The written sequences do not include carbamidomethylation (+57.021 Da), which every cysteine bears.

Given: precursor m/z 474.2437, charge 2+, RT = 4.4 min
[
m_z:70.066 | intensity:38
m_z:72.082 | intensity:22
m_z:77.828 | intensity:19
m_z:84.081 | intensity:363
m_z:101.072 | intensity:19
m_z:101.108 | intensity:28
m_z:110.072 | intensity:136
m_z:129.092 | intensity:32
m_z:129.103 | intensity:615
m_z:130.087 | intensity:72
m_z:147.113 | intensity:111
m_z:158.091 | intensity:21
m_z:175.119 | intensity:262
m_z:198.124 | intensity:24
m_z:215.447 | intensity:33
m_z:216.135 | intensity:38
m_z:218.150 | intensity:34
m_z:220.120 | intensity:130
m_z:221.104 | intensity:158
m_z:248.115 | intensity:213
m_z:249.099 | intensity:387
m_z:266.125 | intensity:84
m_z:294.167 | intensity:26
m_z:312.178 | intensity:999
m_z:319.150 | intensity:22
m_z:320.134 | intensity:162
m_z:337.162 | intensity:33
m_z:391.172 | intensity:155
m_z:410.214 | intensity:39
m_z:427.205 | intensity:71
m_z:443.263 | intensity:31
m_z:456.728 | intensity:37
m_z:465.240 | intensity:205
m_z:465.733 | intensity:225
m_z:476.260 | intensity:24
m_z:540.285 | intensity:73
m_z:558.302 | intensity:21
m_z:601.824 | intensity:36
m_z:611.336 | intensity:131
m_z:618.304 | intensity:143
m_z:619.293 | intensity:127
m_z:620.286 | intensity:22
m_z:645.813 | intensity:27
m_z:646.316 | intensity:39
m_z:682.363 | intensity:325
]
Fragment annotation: 175.119 y1 +R; 312.178 y2 +H; 427.205 y3 +D; 540.285 y4 +I; 682.363 y6 +AA; 410.214 y7++ +H; 266.125 b2 +QH; 337.162 b3 +A; 158.091 y1-NH3; 294.167 y2-H2O; 248.115 b2-H2O; 249.099 b2-NH3; 319.150 b3-H2O; 320.134 b3-NH3; 391.172 b4-NH3; 618.304 b6-H2O; 101.072 a1; 465.240 parent-H2O++; 465.733 parent-NH3++; 110.072 immonium H
Peptide call: QHAAIDHR
Match confidence: 0.99
Close rivals: nothing close
Chemical formula: C39H62N16O12
Precursor mass error: -0.5 ppm
Backbone bonds with an ion: 7 of 7
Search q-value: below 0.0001
Precursor neutral mass: 946.473 Da

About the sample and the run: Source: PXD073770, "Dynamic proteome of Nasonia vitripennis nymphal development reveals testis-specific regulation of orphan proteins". The sample under study is from Nasonia vitripennis. Digestion: trypsin. Which instrument? Q Exactive HF.